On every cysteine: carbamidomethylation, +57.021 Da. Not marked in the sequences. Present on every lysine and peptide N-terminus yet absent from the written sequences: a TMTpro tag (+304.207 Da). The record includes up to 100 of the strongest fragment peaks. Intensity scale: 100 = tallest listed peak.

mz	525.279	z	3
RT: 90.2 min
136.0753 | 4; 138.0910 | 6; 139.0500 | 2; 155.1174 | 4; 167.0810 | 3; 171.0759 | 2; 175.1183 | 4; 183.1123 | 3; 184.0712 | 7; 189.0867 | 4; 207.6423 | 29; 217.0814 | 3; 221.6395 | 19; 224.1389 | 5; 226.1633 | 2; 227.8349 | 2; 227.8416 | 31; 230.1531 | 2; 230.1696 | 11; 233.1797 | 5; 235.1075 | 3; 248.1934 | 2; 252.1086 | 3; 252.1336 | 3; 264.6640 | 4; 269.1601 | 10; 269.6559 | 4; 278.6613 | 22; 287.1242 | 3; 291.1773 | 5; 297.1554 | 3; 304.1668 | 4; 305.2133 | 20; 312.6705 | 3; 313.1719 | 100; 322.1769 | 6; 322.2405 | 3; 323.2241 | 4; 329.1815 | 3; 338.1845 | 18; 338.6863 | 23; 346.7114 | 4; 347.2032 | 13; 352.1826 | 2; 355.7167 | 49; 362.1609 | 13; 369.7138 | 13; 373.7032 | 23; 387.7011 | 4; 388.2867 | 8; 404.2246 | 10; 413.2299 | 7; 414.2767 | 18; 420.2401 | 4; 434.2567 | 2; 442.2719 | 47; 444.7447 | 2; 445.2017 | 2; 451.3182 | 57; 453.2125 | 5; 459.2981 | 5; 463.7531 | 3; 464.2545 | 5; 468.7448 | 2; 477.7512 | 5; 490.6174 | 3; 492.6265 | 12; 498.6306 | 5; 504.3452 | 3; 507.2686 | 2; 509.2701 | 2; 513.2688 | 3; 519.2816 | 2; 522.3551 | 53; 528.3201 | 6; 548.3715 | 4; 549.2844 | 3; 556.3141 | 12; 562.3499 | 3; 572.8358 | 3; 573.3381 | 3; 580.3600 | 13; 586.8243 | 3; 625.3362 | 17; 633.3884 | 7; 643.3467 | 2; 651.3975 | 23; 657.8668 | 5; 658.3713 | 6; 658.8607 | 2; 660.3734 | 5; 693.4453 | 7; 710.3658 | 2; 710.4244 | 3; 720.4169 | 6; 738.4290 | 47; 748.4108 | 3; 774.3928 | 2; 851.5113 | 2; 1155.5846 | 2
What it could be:
* HNS[Phospho]ISEAK (prob. 98%)
Mods: phosphorylation on S3; Elemental formula: C52[13C]14H111N14[15N]4O23P; Intensity explained: 53%; Cleavages seen: 7 of 7; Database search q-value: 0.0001; Observed mass: 1572.815 Da; Order not shown by the fragments: none
Fragment assignments:
int. SE-CO	189.0867
int. SE	217.0814
b1++	221.6395
y1++	226.1633
b2-H2O++	269.6559
b2++	278.6613
whole tag	305.2133
b3-H3PO4++	313.1719
b3++	362.1609
y4++	369.7138
b5-H3PO4++	413.2299
a1	414.2767
b1	442.2719
y1	451.3182
b5-H2O++	453.2125
b6-H3PO4++	477.7512
y2-H2O	504.3452
b7-H3PO4++	513.2688
y2	522.3551
a2	528.3201
b2	556.3141
b3-H3PO4	625.3362
y3-H2O	633.3884
y3	651.3975
y4-H2O	720.4169
y4	738.4290
y5	851.5113

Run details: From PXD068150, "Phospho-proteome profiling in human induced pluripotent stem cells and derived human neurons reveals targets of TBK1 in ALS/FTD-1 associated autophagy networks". Biological source: Homo sapiens. Sample conditions: method: TMTpro 18-plex, Orbitrap HCD MS2. Proteolytic enzyme: trypsin. Ion dissociation was performed by HCD.